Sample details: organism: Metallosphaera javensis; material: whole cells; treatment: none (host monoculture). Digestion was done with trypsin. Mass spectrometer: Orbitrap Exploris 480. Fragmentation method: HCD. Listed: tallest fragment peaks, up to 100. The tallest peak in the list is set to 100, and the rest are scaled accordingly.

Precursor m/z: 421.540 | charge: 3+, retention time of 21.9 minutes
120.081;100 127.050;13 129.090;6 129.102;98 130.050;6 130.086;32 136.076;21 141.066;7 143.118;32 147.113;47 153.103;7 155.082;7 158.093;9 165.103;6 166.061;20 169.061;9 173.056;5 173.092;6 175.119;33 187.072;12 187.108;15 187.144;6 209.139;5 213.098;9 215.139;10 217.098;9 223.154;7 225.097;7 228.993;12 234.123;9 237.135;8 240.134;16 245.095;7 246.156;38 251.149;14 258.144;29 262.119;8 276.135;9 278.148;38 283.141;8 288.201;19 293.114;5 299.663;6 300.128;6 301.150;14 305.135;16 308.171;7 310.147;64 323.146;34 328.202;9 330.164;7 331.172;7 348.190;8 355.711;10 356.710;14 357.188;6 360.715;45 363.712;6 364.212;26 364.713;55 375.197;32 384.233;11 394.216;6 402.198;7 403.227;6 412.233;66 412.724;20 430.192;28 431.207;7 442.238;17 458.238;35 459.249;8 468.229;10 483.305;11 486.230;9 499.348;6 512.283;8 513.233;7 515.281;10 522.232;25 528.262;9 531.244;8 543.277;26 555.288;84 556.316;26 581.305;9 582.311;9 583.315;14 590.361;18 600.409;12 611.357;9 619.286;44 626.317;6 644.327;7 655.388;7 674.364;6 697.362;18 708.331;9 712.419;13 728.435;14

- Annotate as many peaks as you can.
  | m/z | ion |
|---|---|
| 175.119 | y1 |
| 246.156 | y2 |
| 375.197 | y3 |
| 522.232 | y4 |
| 619.286 | y5 |
| 310.147 | y5²⁺ |
| 173.056 | b2 |
| 301.150 | b3 |
| 430.192 | b4 |
| 543.277 | b5 |
| 644.327 | b6 |
| 158.093 | y1-NH3 |
| 357.188 | y3-H2O |
| 458.238 | y4-CH4SO |
| 555.288 | y5-CH4SO |
| 278.148 | y5-CH4SO²⁺ |
| 283.141 | b3-H2O |
| 626.317 | b6-H2O |
| 402.198 | a4 |
| 515.281 | a5 |

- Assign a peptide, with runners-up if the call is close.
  {"GDKEITPM(+15.99)EAR": "confident"}

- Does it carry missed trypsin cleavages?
  The chain stayed uncut after K3, which makes 1.

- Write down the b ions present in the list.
  b2, b3, b4, b5 and b6.

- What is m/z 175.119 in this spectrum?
  It is y1 at m/z 175.119: the last residue (R), charge 1+.